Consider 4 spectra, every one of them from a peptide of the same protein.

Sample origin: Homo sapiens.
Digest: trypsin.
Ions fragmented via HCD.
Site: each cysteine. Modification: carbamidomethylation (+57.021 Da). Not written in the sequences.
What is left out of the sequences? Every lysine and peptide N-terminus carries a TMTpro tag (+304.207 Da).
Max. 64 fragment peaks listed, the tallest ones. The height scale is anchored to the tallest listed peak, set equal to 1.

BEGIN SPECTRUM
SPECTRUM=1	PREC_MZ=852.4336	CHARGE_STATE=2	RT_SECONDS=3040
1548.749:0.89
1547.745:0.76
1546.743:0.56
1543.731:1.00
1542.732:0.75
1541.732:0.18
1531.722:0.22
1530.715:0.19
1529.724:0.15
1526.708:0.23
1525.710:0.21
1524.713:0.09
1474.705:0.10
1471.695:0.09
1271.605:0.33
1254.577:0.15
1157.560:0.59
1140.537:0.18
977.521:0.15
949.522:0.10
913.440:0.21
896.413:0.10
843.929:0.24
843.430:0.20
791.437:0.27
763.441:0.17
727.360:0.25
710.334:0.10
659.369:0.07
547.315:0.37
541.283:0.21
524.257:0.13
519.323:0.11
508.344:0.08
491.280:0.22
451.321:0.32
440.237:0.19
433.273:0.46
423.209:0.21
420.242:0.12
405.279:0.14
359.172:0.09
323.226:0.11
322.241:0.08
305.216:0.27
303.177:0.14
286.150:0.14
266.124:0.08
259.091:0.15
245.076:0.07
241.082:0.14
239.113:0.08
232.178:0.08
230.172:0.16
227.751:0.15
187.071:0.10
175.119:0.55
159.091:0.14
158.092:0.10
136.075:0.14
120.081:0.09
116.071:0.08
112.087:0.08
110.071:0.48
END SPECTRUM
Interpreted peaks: 175.119 = y1 | 303.177 = y2 | 440.237 = y3 | 541.283 = y4 | 727.360 = y5 | 913.440 = y6 | 1157.560 = y8 | 1271.605 = y9 | 433.273 = b1 | 547.315 = b2 | 791.437 = b4 | 977.521 = b5 | 158.092 = y1-NH3 | 286.150 = y2-NH3 | 423.209 = y3-NH3 | 524.257 = y4-NH3 | 710.334 = y5-NH3 | 896.413 = y6-NH3 | 1140.537 = y8-NH3 | 1254.577 = y9-NH3 | 405.279 = a1 | 519.323 = a2 | 763.441 = a4 | 949.522 = a5 | 843.430 = precursor-H2O++ | 843.929 = precursor-NH3++ | 239.113 = internal TH | 266.124 = internal HQ | 359.172 = internal NPF | 110.071 = immonium H | 112.087 = immonium R-NH3 | 120.081 = immonium F | 159.091 = immonium W | 305.216 = cleaved tag
Peptide: QNPFWWTHQR (90%)

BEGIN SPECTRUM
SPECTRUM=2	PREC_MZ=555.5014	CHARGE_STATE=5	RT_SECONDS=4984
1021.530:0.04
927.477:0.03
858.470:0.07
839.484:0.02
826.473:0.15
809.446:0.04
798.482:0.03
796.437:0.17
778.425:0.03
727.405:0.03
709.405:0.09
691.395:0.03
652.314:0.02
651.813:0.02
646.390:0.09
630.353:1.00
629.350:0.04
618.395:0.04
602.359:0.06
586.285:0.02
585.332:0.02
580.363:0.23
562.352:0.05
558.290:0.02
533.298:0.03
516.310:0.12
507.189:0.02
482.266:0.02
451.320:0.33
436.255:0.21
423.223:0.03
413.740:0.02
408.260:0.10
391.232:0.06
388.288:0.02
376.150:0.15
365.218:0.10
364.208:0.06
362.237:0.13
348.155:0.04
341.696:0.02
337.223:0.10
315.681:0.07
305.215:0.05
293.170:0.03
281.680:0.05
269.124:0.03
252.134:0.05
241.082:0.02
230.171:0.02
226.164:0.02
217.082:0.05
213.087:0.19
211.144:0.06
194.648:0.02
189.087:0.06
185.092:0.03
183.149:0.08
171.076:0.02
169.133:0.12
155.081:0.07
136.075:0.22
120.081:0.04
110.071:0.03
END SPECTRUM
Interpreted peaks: 451.320 = y1 | 226.164 = y1++ | 580.363 = y2 | 709.405 = y3 | 796.437 = y4 | 927.477 = y5 | 651.813 = y8++ | 362.237 = b1 | 516.310 = b3 | 630.353 = b4 | 727.405 = b5 | 826.473 = b6 | 562.352 = y2-H2O | 281.680 = y2-H2O++ | 691.395 = y3-H2O | 778.425 = y4-H2O | 809.446 = b6-NH3 | 602.359 = a4 | 798.482 = a6 | 155.081 = internal PG | 183.149 = internal PL-CO | 185.092 = internal PD-CO | 189.087 = internal SE-CO | 211.144 = internal PL | 213.087 = internal PD | 217.082 = internal SE | 252.134 = internal PGP | 269.124 = internal PGN | 365.218 = internal PGPL | 376.150 = internal PDY | 423.223 = internal PLPD | 436.255 = internal PGPLA | 507.189 = internal PDYM | 586.285 = internal PLPDY | 136.075 = immonium Y | 305.215 = cleaved tag | 652.314 = y8++ M+1
Peptide: GPGNPVPGPLAPLPDYMSEEK (99%)

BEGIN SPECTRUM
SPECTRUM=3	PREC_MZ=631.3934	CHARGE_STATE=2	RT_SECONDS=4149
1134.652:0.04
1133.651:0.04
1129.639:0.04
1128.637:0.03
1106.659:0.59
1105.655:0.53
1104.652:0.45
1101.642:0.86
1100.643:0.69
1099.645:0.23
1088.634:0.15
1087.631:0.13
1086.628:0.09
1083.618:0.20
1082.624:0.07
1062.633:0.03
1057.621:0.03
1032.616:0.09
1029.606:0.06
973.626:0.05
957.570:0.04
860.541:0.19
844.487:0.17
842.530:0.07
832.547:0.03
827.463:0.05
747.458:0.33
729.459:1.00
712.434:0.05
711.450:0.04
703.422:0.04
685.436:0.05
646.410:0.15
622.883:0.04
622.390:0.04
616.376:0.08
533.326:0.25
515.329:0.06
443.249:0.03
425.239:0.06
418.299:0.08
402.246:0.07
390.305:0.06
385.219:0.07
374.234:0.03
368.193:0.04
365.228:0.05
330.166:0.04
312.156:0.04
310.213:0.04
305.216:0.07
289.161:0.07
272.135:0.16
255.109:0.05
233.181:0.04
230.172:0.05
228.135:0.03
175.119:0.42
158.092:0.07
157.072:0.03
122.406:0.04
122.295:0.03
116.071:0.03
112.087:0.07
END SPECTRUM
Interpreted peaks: 175.119 = y1 | 289.161 = y2 | 402.246 = y3 | 515.329 = y4 | 616.376 = y5 | 729.459 = y6 | 844.487 = y7 | 418.299 = b1 | 533.326 = b2 | 646.410 = b3 | 747.458 = b4 | 860.541 = b5 | 973.626 = b6 | 158.092 = y1-NH3 | 272.135 = y2-NH3 | 385.219 = y3-NH3 | 711.450 = y6-H2O | 712.434 = y6-NH3 | 827.463 = y7-NH3 | 842.530 = b5-H2O | 390.305 = a1 | 832.547 = a5 | 622.390 = precursor-H2O++ | 622.883 = precursor-NH3++ | 228.135 = internal LN | 312.156 = internal DLT-H2O | 330.166 = internal DLT | 443.249 = internal DLTL | 112.087 = immonium R-NH3 | 305.216 = cleaved tag
Peptide: IDLTLLNR (99%)

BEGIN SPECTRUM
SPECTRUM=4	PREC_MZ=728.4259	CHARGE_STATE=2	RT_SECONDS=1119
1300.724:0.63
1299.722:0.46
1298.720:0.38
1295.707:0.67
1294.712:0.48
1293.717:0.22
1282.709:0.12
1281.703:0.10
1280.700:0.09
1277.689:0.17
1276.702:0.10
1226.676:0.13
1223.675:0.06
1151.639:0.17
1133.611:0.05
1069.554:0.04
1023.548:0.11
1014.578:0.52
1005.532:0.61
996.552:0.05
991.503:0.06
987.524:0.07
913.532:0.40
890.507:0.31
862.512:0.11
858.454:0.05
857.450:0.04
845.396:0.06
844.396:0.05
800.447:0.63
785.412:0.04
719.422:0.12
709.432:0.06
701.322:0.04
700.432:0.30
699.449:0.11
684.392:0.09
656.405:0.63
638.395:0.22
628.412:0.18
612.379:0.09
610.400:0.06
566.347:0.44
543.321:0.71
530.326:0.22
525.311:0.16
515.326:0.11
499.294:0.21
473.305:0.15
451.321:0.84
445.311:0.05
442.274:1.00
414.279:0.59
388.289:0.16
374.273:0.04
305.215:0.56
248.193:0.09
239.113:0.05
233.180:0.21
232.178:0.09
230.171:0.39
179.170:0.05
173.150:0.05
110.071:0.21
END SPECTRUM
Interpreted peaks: 451.321 = y1 | 566.347 = y2 | 800.447 = y4 | 913.532 = y5 | 1014.578 = y6 | 442.274 = b1 | 543.321 = b2 | 656.405 = b3 | 890.507 = b5 | 1005.532 = b6 | 525.311 = b2-H2O | 638.395 = b3-H2O | 709.432 = b4-H2O | 987.524 = b6-H2O | 414.279 = a1 | 515.326 = a2 | 628.412 = a3 | 862.512 = a5 | 719.422 = precursor-H2O++ | 110.071 = immonium H | 305.215 = cleaved tag
Peptide: HTLAYDK (95%)

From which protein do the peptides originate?
Pre-mRNA-processing-splicing factor 8 (PRPF8, Q6P2Q9).